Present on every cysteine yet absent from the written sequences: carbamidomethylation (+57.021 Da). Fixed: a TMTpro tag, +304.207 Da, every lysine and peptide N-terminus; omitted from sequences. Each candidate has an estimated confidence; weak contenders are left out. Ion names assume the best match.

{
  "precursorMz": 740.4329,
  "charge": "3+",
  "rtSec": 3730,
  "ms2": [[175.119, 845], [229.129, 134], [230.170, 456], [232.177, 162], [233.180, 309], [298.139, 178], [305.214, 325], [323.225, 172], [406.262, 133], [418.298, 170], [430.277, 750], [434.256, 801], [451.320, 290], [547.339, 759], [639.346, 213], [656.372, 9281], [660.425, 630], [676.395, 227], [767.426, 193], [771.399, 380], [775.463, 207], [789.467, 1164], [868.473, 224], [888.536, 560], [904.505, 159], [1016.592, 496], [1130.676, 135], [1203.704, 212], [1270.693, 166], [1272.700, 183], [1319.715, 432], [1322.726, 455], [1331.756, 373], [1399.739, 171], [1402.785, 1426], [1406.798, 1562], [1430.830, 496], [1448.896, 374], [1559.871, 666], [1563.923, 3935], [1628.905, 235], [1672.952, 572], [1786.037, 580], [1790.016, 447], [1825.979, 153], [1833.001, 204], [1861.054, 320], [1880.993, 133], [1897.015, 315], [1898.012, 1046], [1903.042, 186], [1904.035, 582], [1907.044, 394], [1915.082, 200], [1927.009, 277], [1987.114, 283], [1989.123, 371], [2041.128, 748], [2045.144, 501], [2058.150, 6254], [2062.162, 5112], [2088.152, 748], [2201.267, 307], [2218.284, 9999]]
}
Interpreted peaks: 175.12 = y1 +R, 430.28 = y4 +ALA, 656.37 = y6 +PE, 771.40 = y7 +D, 1203.70 = y8 +K, 1331.76 = y9 +Q, 1430.83 = y10 +V, 1559.87 = y11 +E, 1672.95 = y12 +I, 1786.04 = y13 +I, 434.26 = b1 +E, 547.34 = b2 +I, 660.43 = b3 +I, 789.47 = b4 +E, 888.54 = b5 +V, 1016.59 = b6 +Q, 1448.90 = b7 +K, 1563.92 = b8 +D, 1790.02 = b10 +PE, 1861.05 = b11 +A, 229.13 = y2-NH3, 639.35 = y6-NH3, 406.26 = a1, 298.14 = int PEA, 676.40 = int QKD, 775.46 = int VQKD, 305.21 = whole tag
ID: EIIEVQKDPEALAR, secure, 99%
Theoretical neutral mass: 2218.2818 Da | Precursor mass error: -2.2 ppm | Matched intensity: 42% | Bond coverage: 11 of 13 | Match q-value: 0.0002 | Protein: DCC-interacting protein 13-beta (Appl2, B4F779) | Taxon: Rattus norvegicus | Order not shown by the fragments: P9-E10, L12-A13

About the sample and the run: Organism of origin: Rattus norvegicus. Recorded for this sample: material: hippocampus; time: aged (70 weeks old at start); tmt mix: ethanol gavage and water gavage rats; fraction: 21. Proteins were digested with trypsin. Measured on Q Exactive HF.